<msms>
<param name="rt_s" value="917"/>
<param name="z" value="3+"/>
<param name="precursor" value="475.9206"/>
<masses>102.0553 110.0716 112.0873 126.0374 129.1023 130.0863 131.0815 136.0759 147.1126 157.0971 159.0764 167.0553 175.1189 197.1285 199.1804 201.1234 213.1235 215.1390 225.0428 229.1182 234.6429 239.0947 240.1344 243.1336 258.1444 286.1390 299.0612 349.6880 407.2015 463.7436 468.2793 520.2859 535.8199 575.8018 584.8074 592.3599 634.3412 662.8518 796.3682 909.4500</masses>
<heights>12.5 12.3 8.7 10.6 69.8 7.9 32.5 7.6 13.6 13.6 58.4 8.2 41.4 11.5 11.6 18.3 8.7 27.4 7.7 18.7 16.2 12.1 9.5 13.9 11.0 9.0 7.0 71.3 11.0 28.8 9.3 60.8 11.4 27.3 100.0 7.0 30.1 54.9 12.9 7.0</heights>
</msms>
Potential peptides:
1) TGVELIDTEHRR	99%
Modifications: none
Molecular formula: C59H100N20O21
Calculated monoisotopic mass: 1424.7372 Da
Backbone bonds with an ion: 9 of 11
Order not fixed by the main ion series: T8-E9, H10-R11
Identified fragments:
m/z 584.81: y9++
m/z 349.69: y5++
m/z 129.10: internal GV-CO
m/z 520.29: y8++
m/z 159.08: b2
m/z 662.85: y11++
m/z 175.12: y1
m/z 131.08: a2
m/z 634.34: y10++
m/z 463.74: y7++
m/z 215.14: internal EL-CO
m/z 575.80: y9-H2O++
m/z 229.12: internal VE
m/z 201.12: internal VE-CO
m/z 234.64: y3++
m/z 243.13: internal EL
m/z 157.10: internal GV
m/z 796.37: y6-NH3
m/z 102.06: imm. E
m/z 110.07: imm. H
m/z 258.14: b3
m/z 407.20: y6++
m/z 240.13: b3-H2O
m/z 468.28: y3
m/z 286.14: internal GVE
m/z 112.09: imm. R-NH3
m/z 909.45: y7-NH3

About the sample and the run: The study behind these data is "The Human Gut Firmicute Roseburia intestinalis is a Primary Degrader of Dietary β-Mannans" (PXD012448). The sample was taken from Roseburia intestinalis L1-82. The study asks how the gut Firmicute Roseburia intestinalis degrades dietary β-mannans. Cultures grown on YCFA with glucose or acetylated galactoglucomannan (AcGGM) as sole carbon source were compared by label-free proteomics of gel-fractionated proteins. Conditions of this sample: strain: L1-82; genome: PRJNA30005; medium: YCFA with 0.5% acetylated galactoglucomannan; time: mid-exponential phase. enzyme=trypsin. Instrument = Q Exactive; fragmentation = HCD.